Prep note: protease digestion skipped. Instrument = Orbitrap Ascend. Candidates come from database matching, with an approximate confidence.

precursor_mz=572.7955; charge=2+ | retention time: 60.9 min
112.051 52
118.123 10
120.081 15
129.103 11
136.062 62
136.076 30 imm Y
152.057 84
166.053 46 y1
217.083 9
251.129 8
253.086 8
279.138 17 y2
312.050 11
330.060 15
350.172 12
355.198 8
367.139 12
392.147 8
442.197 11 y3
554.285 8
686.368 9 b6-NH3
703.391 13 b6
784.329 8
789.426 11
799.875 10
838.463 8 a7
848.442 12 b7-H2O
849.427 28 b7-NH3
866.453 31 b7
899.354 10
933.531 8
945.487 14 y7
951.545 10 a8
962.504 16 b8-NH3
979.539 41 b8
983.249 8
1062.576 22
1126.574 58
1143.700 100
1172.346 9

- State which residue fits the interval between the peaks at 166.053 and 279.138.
  The gap is 113.085, which matches leucine or isoleucine (L/I), residue mass 113.084.

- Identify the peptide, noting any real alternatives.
  QAARIYYIM[+15.9949]
Estimated probability: 0.99
Alternative assignments: -

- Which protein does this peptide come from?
  Hephaestin (HEPH, Q9BQS7), residues 730 to 738.

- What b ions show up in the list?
  b6, b7 and b8.